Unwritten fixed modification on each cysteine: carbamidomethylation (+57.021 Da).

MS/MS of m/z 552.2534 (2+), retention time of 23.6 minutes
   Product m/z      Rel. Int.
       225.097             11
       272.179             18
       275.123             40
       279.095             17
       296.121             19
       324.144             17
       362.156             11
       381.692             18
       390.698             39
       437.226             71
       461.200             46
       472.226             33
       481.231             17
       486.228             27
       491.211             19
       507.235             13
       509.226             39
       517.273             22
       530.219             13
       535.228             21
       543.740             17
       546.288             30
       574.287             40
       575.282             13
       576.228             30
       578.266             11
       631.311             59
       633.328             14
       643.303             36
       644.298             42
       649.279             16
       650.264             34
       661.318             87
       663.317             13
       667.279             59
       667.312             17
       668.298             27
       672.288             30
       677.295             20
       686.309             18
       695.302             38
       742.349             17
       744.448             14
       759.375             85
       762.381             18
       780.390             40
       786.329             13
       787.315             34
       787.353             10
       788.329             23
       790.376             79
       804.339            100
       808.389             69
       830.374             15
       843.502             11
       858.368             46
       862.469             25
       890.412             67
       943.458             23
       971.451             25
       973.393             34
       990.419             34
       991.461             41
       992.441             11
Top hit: IWHHSFYN, probability 99%
Calculated mass: 1102.4985 Da
Intensity explained: 56%
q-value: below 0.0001
Measured neutral mass: 1102.492 Da
Interpreted peaks: 225.10 internal HS, 272.18 a2, 275.12 internal HH, 279.10 y2-NH3, 296.12 y2, 324.14 internal WH, 362.16 internal HHS, 437.23 b3, 461.20 internal WHH, 486.23 b7(2+), 509.23 internal HHSF, 530.22 y4, 535.23 internal HSFY, 543.74 parent-NH3(2+), 546.29 a4, 574.29 b4, 643.30 b5-H2O, 649.28 y5-H2O, 650.26 y5-NH3, 661.32 b5, 667.28 y5, 780.39 a6, 786.33 y6-H2O, 787.32 y6-NH3, 790.38 b6-H2O, 804.34 y6, 808.39 b6, 943.46 a7, 971.45 b7, 973.39 y7-NH3, 990.42 y7

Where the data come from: The sample was taken from Homo sapiens. Recorded for this sample: material: esophagogastric junction tissue. For digestion, trypsin was used. Instrument of acquisition: autoflex.